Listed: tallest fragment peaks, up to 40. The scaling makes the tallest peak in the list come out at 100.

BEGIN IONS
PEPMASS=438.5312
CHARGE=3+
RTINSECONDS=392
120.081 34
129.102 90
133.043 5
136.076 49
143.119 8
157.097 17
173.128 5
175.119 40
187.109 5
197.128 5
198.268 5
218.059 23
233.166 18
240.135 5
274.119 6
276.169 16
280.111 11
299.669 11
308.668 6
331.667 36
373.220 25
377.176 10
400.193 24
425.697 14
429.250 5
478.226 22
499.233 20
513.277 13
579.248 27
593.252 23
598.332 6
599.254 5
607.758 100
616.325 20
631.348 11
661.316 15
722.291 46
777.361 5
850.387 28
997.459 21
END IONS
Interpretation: VGC[Carbamidomethyl]FKEDTSDR, probability 0.99
Modifications: carbamidomethylation on C3 | Formula: C53H84N16O21S | Bond coverage: 9 of 10 | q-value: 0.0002 | Order not fixed by the main ion series: S9-D10
Annotated peaks: 607.758 y10^2+, 129.102 a2, 722.291 y6, 175.119 y1, 120.081 immonium F, 850.387 y7, 579.248 y9^2+, 593.252 y5, 218.059 internal GC[Carbamidomethyl], 478.226 y4, 997.459 y8, 499.233 y8^2+, 157.097 b2, 276.169 internal FK, 425.697 y7^2+, 377.176 y3, 133.043 immonium C(cam)

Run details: Peptides were produced with trypsin as the protease. Fragmented using HCD.